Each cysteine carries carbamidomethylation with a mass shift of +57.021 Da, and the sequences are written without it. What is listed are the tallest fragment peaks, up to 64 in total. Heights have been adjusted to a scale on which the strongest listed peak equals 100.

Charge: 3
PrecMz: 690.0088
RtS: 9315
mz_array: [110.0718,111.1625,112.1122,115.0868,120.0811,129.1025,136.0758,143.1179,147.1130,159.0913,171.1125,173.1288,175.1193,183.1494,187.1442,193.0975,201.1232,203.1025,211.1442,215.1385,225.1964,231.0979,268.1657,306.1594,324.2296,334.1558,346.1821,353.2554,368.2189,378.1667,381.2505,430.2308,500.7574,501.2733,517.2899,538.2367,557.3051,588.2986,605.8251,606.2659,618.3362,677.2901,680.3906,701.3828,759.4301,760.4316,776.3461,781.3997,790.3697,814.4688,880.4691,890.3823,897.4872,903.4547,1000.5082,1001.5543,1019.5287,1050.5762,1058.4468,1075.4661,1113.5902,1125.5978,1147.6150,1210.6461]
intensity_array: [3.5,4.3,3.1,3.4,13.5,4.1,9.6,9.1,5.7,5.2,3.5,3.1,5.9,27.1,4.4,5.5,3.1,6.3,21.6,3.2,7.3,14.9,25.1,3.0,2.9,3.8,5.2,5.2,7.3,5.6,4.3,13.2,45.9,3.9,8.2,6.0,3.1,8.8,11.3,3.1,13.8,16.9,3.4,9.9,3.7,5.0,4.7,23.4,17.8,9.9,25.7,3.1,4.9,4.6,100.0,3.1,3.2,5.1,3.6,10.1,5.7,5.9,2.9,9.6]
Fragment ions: 175.1193 y(1); 517.2899 y(4); 618.3362 y(5); 781.3997 y(6); 880.4691 y(7); 1050.5762 y(9); 776.3461 b(7); 890.3823 b(8); 1075.4661 b(10); 1058.4468 b(10)-NH3; 120.0811 immonium F; 136.0758 immonium Y; 159.0913 immonium W
Possible peptides:
* VPFESTDNQGIVYTWVGR [near certain]
Chemical formula: C94H138N24O29
Error: -0.8 ppm
Share of listed intensity explained: 21%
Bond coverage: 9 of 17
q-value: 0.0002
Precursor neutral mass: 2067.005 Da

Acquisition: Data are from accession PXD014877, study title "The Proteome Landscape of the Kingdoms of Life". The sample: organism: Gallus gallus; fraction: high-pH fraction 7. The peptides come from proteins digested with trypsin. MS2 spectra: HCD, acquired on Q Exactive.